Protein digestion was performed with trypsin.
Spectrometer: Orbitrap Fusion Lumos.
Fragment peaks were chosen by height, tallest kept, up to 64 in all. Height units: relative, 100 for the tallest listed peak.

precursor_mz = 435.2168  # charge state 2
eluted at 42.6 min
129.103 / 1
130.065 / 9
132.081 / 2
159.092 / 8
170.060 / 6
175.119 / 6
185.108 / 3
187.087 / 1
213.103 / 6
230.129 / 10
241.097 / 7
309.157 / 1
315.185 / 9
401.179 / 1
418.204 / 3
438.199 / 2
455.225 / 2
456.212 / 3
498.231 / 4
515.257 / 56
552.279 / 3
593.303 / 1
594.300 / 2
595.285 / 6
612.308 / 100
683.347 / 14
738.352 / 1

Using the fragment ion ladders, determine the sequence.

For precursor m/z 435.2168 and charge 2+: neutral mass 868.419 Da.

Reading from the C-terminal end, the y series starts at water plus a proton (19.018):
y1 175.119: +156.101 = R
y3 418.204: +243.085 = a gap (could be D + Q, or E + N, or G + W, in either order)
y4 515.257: +97.053 = P
y5 612.308: +97.051 = P
y6 683.347: +71.039 = A
Taking the last y ion from MH+ leaves 186.08 = W

The steps fix WAPP[243.085 Da]R, where a mass stands for residues that they leave open.

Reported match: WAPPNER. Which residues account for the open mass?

243.085: NE, 243.086 by calculation
Peptide mass: 868.419 Da (calculated).

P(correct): 99%
Interpreted peaks: {"y5": 612.308, "y4": 515.257, "y6": 683.347, "a2": 230.129, "Imm-W": 159.092, "y1": 175.119, "y5-NH3": 595.285, "y4-NH3": 498.231, "y3": 418.204, "internal PPNE": 438.199, "y5-H2O": 594.300, "y3-NH3": 401.179, "internal PPN": 309.157}